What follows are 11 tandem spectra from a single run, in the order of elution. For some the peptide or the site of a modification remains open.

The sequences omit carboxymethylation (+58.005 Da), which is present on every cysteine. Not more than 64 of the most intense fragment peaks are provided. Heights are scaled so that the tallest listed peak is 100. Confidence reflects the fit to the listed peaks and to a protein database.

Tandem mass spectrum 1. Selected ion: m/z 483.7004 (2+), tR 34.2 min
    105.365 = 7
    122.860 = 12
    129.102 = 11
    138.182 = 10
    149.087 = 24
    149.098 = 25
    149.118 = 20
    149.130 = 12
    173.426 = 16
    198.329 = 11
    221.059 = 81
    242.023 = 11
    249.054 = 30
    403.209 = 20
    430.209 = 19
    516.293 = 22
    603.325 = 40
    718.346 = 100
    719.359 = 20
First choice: SCDSLNNR
Confidence in the match: 0.99
Competing matches: none
Source protein: Thrombospondin-1 (Thbs1, P35441); Position in protein: 405-412; Species: Mus musculus
Labelled peaks: 403.21 = y(3)+, 516.29 = y(4)+, 603.33 = y(5)+, 718.35 = y(6)+, 249.05 = b(2)+, 221.06 = a(2)+

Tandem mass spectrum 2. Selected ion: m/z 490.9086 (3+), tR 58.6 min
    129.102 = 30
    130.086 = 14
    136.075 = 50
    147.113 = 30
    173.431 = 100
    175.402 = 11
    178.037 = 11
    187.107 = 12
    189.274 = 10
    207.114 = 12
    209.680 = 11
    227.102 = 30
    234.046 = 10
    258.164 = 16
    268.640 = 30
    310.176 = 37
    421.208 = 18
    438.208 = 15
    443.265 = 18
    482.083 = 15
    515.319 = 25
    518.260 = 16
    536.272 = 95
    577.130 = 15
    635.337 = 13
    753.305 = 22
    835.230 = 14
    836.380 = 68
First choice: KSVQYDDVPEYK
Confidence in the match: 0.90
Competing matches: none
Source protein: CD166 antigen (Alcam, Q61490); Position in protein: 76-87; Species: Mus musculus
Labelled peaks: 147.11 = y(1)+, 310.18 = y(2)+, 536.27 = y(4)+, 268.64 = y(4)++, 635.34 = y(5)+, 443.27 = b(4)+, 836.38 = b(7)+, 129.10 = y(1)-H2O+, 130.09 = y(1)-NH3+, 421.21 = y(3)-H2O+, 518.26 = y(4)-H2O+, 187.11 = internal SV, 227.10 = internal PE, 136.08 = immonium Y

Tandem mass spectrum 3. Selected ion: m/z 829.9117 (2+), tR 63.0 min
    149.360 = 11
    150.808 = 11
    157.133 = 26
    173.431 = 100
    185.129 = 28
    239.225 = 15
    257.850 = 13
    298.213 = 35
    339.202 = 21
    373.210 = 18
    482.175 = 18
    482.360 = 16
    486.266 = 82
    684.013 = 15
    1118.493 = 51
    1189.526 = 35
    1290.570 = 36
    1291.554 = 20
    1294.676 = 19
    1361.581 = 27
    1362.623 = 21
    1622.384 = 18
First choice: ALLATASQCQQPAGNK
Confidence in the match: 0.90
Competing matches: none
Source protein: Adenylyl cyclase-associated protein 1 (Cap1, P40124); Position in protein: 84-99; Species: Mus musculus
Labelled peaks: 486.27 = y(5)+, 1118.49 = y(10)+, 1189.53 = y(11)+, 1290.57 = y(12)+, 185.13 = b(2)+, 298.21 = b(3)+, 157.13 = a(2)+

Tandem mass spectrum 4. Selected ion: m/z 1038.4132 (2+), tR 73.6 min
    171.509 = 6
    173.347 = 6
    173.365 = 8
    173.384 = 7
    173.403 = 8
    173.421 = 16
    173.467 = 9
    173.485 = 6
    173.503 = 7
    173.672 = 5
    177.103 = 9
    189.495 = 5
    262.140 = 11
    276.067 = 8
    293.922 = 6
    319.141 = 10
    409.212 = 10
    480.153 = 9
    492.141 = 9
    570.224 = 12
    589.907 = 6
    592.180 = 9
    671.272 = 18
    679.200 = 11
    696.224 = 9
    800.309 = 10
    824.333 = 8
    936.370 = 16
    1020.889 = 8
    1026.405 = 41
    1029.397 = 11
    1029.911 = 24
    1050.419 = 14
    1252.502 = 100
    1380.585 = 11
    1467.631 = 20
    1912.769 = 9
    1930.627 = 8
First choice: GFNCESKPEPEETCFDK
Confidence in the match: 0.99
Competing matches: none
Source protein: Fibronectin (Fn1, P11276); Position in protein: 85-101; Species: Mus musculus
Labelled peaks: 262.14 = y(2)+, 409.21 = y(3)+, 570.22 = y(4)+, 671.27 = y(5)+, 800.31 = y(6)+, 1026.41 = y(8)+, 1252.50 = y(10)+, 1380.59 = y(11)+, 1467.63 = y(12)+, 936.37 = y(15)++, 319.14 = b(3)+, 480.15 = b(4)+, 696.22 = b(6)+, 824.33 = b(7)+, 1050.42 = b(9)+, 592.18 = b(5)-NH3+, 679.20 = b(6)-NH3+, 177.10 = a(2)+, 1029.40 = parent-H2O++, 1029.91 = parent-NH3++, 276.07 = internal NC, 492.14 = internal NCES

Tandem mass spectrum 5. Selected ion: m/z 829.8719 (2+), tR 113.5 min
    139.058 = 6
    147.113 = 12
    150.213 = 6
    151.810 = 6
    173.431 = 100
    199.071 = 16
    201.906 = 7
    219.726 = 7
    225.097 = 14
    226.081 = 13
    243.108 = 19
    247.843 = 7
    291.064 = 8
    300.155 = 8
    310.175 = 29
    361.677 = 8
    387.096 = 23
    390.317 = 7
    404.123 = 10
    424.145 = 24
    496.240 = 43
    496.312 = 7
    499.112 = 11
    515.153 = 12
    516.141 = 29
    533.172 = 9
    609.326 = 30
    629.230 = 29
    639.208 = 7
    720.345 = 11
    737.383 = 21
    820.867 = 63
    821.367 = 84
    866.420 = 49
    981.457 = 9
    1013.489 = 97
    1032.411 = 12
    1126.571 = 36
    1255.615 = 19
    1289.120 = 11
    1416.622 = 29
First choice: QNCELFEQLGEYK
Confidence in the match: 0.99
Competing matches: none
Source protein: Albumin (ALB, P02768); Position in protein: 414-426; Species: Homo sapiens
Labelled peaks: 147.11 = y(1)+, 310.18 = y(2)+, 496.24 = y(4)+, 609.33 = y(5)+, 737.38 = y(6)+, 866.42 = y(7)+, 1013.49 = y(8)+, 1126.57 = y(9)+, 1255.62 = y(10)+, 1416.62 = y(11)+, 243.11 = b(2)+, 404.12 = b(3)+, 533.17 = b(4)+, 720.35 = y(6)-NH3+, 225.10 = b(2)-H2O+, 226.08 = b(2)-NH3+, 387.10 = b(3)-NH3+, 515.15 = b(4)-H2O+, 516.14 = b(4)-NH3+, 629.23 = b(5)-NH3+, 1032.41 = b(8)-H2O+, 820.87 = parent-H2O++, 821.37 = parent-NH3++, 291.06 = internal CE, 300.16 = internal LGE

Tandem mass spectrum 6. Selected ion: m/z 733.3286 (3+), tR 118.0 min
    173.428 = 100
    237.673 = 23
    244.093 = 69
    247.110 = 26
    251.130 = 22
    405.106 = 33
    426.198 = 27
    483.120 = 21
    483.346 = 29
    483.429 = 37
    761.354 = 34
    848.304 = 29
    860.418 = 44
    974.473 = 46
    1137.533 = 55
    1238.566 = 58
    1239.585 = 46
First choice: DQCIVDDITYNVNDTFHK
Confidence in the match: 0.90
Competing matches: none
Source protein: Fibronectin (Fn1, P11276); Position in protein: 516-533; Species: Mus musculus
Labelled peaks: 761.35 = y(6)+, 860.42 = y(7)+, 974.47 = y(8)+, 1137.53 = y(9)+, 1238.57 = y(10)+, 244.09 = b(2)+, 405.11 = b(3)+

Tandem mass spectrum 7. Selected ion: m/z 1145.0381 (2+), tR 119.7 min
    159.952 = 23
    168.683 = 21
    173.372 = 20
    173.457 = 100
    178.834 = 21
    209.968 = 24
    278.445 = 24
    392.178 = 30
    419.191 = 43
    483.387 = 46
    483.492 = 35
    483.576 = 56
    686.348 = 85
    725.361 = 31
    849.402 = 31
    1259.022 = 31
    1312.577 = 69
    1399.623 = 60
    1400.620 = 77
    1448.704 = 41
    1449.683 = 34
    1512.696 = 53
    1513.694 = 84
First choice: DLYANTVLSGGTTM(ox)YPDIADR
Confidence in the match: 0.90
Competing matches: none
Source protein: Cytoskeletal beta-actin (Actb, O89054); Position in protein: 101-121; Species: Mus musculus
Labelled peaks: 686.35 = y(6)+, 849.40 = y(7)+, 1312.58 = y(12)+, 1399.62 = y(13)+, 1512.70 = y(14)+, 392.18 = b(3)+, 1448.70 = y(14)-CH4SO+, 1400.62 = y(13)+ M+1, 1513.69 = y(14)+ M+1

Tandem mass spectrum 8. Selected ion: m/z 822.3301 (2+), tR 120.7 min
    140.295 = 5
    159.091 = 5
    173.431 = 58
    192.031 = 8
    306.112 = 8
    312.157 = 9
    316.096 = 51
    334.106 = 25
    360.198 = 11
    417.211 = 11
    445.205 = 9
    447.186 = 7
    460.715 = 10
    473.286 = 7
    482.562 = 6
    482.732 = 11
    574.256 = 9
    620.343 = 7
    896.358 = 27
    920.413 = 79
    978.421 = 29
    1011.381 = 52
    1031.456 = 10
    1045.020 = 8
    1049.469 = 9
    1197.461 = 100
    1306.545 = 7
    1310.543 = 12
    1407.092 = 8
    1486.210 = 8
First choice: DSMIWDCTCIGAGR
Confidence in the match: 0.90
Competing matches: none
Source protein: Fibronectin (Fn1, P11276); Position in protein: 118-131; Species: Mus musculus
Labelled peaks: 360.20 = y(4)+, 473.29 = y(5)+, 896.36 = y(8)+, 1011.38 = y(9)+, 1197.46 = y(10)+, 1310.54 = y(11)+, 334.11 = b(3)+, 447.19 = b(4)+, 316.10 = b(3)-H2O+, 306.11 = a(3)+, 159.09 = immonium W

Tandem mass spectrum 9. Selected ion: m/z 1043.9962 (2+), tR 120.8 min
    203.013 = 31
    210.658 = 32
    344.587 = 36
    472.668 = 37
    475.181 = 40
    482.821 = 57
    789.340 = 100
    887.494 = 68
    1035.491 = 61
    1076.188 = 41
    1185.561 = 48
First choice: (pyro)-QAYESNLICHGLQLEATR
Confidence in the match: 0.60
Competing matches: none
Labelled peaks: 887.49 = y(8)+, 1185.56 = y(10)+, 475.18 = b(4)+, 789.34 = b(7)+, 1035.49 = parent-NH3++

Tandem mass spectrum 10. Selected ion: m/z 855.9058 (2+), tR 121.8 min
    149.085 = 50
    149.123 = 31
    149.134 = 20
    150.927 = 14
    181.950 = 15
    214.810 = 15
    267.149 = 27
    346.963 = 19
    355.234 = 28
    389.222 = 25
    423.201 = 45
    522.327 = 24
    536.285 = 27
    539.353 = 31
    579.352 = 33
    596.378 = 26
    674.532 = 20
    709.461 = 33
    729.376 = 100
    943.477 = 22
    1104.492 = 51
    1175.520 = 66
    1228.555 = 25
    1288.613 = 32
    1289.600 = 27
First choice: FFQLACDVPELQDK
Confidence in the match: 0.90
Competing matches: none
Source protein: Ras GTPase-activating-like protein IQGAP1 (Iqgap1, Q80UW7); Position in protein: 1265-1278; Species: Mus musculus
Labelled peaks: 729.38 = y(6)+, 943.48 = y(8)+, 1104.49 = y(9)+, 1175.52 = y(10)+, 1288.61 = y(11)+, 423.20 = b(3)+, 536.29 = b(4)+, 267.15 = a(2)+

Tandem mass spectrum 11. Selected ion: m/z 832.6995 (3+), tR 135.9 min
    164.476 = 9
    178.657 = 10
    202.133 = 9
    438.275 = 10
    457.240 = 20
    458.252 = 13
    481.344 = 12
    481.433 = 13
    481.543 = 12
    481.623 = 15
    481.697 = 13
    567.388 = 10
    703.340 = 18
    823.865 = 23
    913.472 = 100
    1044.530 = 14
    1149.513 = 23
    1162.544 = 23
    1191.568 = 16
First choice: TNTNVNCPIECFMPLDVQADR
Confidence in the match: 0.60
Competing matches: none
Labelled peaks: 703.34 = y(6)+, 913.47 = y(8)+, 457.24 = y(8)++, 1044.53 = y(9)+, 1191.57 = y(10)+

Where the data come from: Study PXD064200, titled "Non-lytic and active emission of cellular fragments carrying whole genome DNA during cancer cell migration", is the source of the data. The sample was prepared from Mus musculus. Protease used: trypsin. MS instrument: Orbitrap Fusion.